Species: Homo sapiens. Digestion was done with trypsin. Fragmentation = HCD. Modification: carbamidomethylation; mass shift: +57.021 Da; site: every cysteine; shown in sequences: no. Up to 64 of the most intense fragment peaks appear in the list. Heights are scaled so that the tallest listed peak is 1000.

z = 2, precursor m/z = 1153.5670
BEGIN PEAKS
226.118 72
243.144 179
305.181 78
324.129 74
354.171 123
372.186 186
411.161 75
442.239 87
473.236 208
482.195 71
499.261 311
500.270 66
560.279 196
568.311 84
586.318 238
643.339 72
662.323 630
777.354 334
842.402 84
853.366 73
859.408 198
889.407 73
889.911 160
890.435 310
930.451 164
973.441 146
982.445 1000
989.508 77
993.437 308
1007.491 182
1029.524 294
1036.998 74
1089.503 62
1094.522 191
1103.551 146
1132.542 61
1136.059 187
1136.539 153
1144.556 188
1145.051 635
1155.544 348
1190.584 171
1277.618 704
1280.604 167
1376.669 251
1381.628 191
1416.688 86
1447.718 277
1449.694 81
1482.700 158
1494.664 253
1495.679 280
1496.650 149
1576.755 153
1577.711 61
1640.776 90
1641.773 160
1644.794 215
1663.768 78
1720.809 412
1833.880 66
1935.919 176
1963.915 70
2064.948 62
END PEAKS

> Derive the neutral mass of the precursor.
That works out to 2305.119 Da: (m/z − 1.00728) × 2.

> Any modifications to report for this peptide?
No, nothing to report.

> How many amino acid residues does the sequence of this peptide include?
Its length is 22 residues.

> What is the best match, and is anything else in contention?
NKETLGSEAVSSNVIDYGHASK [confident, 99%]

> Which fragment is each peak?
305.18 is y3, 442.24 is y4, 499.26 is y5, 662.32 is y6, 777.35 is y7, 890.44 is y8, 989.51 is y9, 1103.55 is y10, 1190.58 is y11, 1277.62 is y12, 1376.67 is y13, 1447.72 is y14, 1576.76 is y15, 1663.77 is y16, 1720.81 is y17, 1833.88 is y18, 243.14 is b2, 372.19 is b3, 473.24 is b4, 586.32 is b5, 643.34 is b6, 859.41 is b8, 930.45 is b9, 1029.52 is b10, 1416.69 is b14, 1644.79 is b16, 1037.00 is b20++, 226.12 is b2-NH3, 354.17 is b3-H2O, 568.31 is b5-H2O, 842.40 is b8-NH3, 1144.56 is p-H2O++, 1145.05 is p-NH3++